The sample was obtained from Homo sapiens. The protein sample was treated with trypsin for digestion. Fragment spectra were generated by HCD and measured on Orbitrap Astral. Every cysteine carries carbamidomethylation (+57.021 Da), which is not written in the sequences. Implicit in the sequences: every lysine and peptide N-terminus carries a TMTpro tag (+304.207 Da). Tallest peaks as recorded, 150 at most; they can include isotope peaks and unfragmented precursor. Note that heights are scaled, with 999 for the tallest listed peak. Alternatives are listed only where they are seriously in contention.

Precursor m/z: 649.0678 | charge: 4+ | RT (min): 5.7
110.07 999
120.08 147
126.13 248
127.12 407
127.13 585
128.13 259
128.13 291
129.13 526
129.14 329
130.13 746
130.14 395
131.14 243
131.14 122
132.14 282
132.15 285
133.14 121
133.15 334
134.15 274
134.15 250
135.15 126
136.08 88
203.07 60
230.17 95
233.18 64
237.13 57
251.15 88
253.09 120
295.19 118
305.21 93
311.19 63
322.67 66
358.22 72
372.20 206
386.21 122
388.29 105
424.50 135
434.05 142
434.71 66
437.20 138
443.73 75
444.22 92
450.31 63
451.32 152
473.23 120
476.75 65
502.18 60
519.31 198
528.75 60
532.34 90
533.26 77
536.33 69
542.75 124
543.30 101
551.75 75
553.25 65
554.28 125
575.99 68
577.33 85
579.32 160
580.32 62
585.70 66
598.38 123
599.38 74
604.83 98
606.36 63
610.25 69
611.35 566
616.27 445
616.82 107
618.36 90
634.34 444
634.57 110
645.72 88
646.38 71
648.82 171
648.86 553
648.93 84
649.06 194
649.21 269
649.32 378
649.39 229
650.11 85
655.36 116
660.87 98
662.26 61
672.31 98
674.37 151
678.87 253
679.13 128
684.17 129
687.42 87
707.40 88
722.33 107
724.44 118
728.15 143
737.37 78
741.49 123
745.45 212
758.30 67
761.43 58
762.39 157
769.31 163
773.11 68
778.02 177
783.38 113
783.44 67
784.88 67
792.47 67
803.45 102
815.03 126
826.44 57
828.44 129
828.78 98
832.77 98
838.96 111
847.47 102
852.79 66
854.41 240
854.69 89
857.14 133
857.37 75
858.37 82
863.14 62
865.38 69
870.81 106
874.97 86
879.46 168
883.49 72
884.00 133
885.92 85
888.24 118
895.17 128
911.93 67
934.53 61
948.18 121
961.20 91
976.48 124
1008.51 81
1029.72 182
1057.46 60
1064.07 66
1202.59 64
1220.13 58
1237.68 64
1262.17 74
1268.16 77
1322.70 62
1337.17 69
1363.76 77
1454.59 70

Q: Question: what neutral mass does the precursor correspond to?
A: The calculation (m/z − 1.00728) × 4 returns 2592.242 Da.

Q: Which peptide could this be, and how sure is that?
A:
* VDDHDSEEICLDHLCK - very strong, 99%

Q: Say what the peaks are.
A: 451.32 y(1)+; 611.35 y(2)+; 724.44 y(3)+; 854.41 y(11)++; 911.93 y(12)++; 519.31 b(2)+; 634.34 b(3)+; 386.21 b(4)++; 551.75 b(7)++; 616.27 b(8)++; 707.40 y(3)-NH3+; 737.37 y(9)-H2O++; 434.71 b(5)-H2O++; 542.75 b(7)-H2O++; 649.06 precursor++++; 110.07 immonium H; 305.21 intact tag; 126.13 reporter; 127.12 reporter; 127.13 reporter; 128.13 reporter; 128.13 reporter; 129.13 reporter; 129.14 reporter; 130.13 reporter; 130.14 reporter; 131.14 reporter; 131.14 reporter; 132.14 reporter; 132.15 reporter; 133.14 reporter; 133.15 reporter; 134.15 reporter; 134.15 reporter; 135.15 reporter; 649.32 precursor++++ isotope

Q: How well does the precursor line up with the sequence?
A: A theoretical m/z of 649.0684 puts the error at -0.9 ppm.

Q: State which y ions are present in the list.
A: y1, y2, y3, y11 and y12.